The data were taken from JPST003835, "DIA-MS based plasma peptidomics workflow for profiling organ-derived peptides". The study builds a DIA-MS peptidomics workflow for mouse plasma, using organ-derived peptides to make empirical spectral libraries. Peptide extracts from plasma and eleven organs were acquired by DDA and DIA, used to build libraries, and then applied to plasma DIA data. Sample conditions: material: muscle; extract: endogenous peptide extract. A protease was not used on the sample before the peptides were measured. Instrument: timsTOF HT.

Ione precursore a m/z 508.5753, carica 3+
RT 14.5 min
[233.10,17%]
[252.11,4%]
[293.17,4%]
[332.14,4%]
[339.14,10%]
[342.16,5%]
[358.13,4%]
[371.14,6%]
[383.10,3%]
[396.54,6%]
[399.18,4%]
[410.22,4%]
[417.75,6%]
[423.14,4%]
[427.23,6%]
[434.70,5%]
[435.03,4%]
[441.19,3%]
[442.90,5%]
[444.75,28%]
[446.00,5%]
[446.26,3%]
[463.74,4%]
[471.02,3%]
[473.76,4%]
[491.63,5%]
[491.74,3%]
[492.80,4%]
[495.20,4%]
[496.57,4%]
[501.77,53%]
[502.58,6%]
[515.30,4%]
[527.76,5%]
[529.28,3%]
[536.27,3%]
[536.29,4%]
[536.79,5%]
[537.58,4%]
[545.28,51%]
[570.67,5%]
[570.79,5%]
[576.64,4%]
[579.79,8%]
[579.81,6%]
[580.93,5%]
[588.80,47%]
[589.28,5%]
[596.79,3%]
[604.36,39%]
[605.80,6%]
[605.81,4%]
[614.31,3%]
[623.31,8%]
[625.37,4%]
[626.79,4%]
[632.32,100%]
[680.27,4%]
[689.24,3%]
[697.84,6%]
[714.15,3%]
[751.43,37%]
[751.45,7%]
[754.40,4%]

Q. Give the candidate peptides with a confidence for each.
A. {"EMSSSGGHFGLKMR": "99%"}

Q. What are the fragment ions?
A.
mz,ion
233.10,a2
252.11,GGH internal
339.14,SGGH internal
444.75,y7++
501.77,y9++
545.28,y10++
579.79,y11-H2O++
588.80,y11++
604.36,y5
623.31,y12-H2O++
632.32,y12++
697.84,y13++
751.43,y6

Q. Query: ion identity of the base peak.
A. m/z 632.32 corresponds to y12++, i.e. the last 12 residues (SSSGGHFGLKMR), charge 2+.

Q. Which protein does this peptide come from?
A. Seminal vesicle secretory protein 5 (Svs5, P30933), residues 88 to 101.

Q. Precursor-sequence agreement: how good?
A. m/z (calc) = 508.5746; error = +1.3 ppm.